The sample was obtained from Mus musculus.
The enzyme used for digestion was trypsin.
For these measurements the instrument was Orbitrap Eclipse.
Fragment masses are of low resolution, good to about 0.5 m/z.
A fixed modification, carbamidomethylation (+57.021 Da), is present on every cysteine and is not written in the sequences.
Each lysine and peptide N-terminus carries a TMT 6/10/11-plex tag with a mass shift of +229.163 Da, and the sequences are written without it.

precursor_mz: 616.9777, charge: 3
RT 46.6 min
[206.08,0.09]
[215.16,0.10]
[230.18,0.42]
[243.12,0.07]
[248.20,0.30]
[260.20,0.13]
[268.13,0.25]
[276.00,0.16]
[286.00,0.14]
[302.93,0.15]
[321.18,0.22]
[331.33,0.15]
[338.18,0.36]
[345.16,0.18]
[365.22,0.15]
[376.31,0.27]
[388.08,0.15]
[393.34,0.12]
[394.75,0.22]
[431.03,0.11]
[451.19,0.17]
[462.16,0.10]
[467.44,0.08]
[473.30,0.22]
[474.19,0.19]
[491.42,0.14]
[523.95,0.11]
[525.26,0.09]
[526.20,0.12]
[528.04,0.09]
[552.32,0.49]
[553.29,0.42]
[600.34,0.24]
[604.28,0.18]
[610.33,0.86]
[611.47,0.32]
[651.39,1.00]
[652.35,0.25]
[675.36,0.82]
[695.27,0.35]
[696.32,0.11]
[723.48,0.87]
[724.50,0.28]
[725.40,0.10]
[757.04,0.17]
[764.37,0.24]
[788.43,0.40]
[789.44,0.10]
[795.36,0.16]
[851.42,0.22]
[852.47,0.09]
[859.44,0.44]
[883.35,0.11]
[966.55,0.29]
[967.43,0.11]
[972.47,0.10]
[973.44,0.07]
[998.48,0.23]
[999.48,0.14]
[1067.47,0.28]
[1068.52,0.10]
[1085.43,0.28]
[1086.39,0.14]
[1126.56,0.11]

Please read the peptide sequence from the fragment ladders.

The neutral mass of the precursor (m/z 616.9777, 3+) is 1847.911 Da.

y-ion series, C-terminus onward, starting at 19.018 (water plus a proton):
y2 338.18: +319.16 = maybe R + Y; order not shown
y3 451.19: +113.01 = L/I
y4 552.32: +101.13 = T
y5 651.39: +99.07 = V
y6 764.37: +112.98 = L/I
y7 851.42: +87.05 = S
y8 966.55: +115.13 = D
y9 1126.56: +160.01 = C(+57.02)
From the last y ion up to MH+: 722.36 = a stretch that the mass alone does not identify

b ladder, read from the N-terminal end, beginning with a proton (1.007):
b1 393.34: +392.33 = Y with the terminal +229.16
b3 610.33: +216.99 = maybe C(+57.02) + G; order not shown
b4 723.48: +113.15 = L/I
b5 883.35: +159.87 = C(+57.02)
b6 998.48: +115.13 = D
b7 1085.43: +86.95 = S

Result: Y[216.99 Da]LCDSLVTL[319.16 Da], incomplete where a mass is shown. Read L as L or I.

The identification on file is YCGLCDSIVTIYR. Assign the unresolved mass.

C(cam)G accounts for the 216.99 gap (calc. 217.052).
YR accounts for the 319.16 gap (calc. 319.164).
Calculated mass 1847.911 Da; observed 1847.911 Da.

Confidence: 0.99
Peak assignments:
338.18,y2
451.19,y3
552.32,y4
651.39,y5
764.37,y6
851.42,y7
966.55,y8
1126.56,y9
393.34,b1
610.33,b3
723.48,b4
883.35,b5
998.48,b6
1085.43,b7
321.18,y2-17
1067.47,b7-18
365.22,a1
525.26,a2
611.47,b3+i
652.35,y5+i
724.50,b4+i
852.47,y7+i
967.43,y8+i
999.48,b6+i
1068.52,b7-18+i
1086.39,b7+i